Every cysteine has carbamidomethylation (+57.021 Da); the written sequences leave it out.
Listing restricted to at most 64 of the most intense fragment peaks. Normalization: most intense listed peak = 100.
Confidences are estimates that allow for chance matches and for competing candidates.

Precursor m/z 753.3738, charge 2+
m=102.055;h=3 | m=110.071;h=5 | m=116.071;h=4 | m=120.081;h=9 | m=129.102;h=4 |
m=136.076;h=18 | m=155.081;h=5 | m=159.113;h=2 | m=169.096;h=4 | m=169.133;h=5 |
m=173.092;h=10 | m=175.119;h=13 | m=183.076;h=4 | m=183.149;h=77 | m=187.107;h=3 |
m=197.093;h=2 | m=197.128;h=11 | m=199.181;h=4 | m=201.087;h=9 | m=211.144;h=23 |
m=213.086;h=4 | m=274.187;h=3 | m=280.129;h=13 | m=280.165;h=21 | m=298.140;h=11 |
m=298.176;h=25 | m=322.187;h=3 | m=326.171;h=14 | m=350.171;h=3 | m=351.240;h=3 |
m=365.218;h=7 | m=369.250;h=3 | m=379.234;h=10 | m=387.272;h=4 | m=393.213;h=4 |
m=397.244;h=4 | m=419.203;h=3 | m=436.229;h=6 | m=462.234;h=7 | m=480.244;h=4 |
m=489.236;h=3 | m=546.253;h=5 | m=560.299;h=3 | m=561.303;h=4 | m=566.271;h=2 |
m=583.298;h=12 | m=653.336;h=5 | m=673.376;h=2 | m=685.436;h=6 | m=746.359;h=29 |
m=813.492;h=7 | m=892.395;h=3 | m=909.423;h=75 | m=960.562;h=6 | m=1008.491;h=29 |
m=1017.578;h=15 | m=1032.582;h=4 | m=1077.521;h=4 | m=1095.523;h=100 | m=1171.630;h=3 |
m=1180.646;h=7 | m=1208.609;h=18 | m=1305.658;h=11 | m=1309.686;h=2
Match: EAPISVYYFNFR 99%
Theoretical neutral mass: 1504.7351 Da
Precursor mass error: -1.3 ppm
Intensity explained: 78%
Cleavages seen: 10 of 11
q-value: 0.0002
Protein: carboxylesterase (AaeL_AAEL005198, Q17AV2)
Taxon: Aedes aegypti
Stretches of unproven order: E1-A2
Ions assigned:
m/z 1095.52: y8
m/z 183.15: int(PI-CO)
m/z 909.42: y6
m/z 1008.49: y7
m/z 746.36: y5
m/z 298.18: int(PIS)
m/z 211.14: int(PI)
m/z 280.17: int(PIS-H2O)
m/z 136.08: imm(Y)
m/z 1208.61: y9
m/z 175.12: y1
m/z 280.13: b3-H2O
m/z 583.30: y4
m/z 1305.66: y10
m/z 298.14: b3
m/z 173.09: a2
m/z 201.09: b2
m/z 120.08: imm(F)
m/z 436.23: y3
m/z 653.34: y10²⁺
m/z 183.08: b2-H2O
m/z 169.10: int(AP)
m/z 480.24: b5-H2O
m/z 1077.52: y8-H2O
m/z 393.21: b4-H2O
m/z 397.24: int(PISV)
m/z 892.40: y6-NH3
m/z 419.20: y3-NH3
m/z 187.11: int(SV)
m/z 322.19: y2
m/z 102.06: a1
m/z 350.17: int(SVY)
m/z 566.27: y4-NH3
m/z 159.11: int(SV-CO)

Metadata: The sample is from Aedes aegypti aegypti. Aedes aegypti females were injected with dsRNA against eggshell organizing factor 1 (EOF1) or a firefly luciferase control, then blood fed. Eggshells from mature follicles were isolated and their proteins compared by proteomics to find proteins changed by EOF1 knockdown. The sample: material: eggshell from mature ovarian follicles; extract: 6 M guanidine hydrochloride extraction, gel band; time: 4 days after blood meal. Proteins were cut into peptides with trypsin. Which instrument? Q Exactive Plus.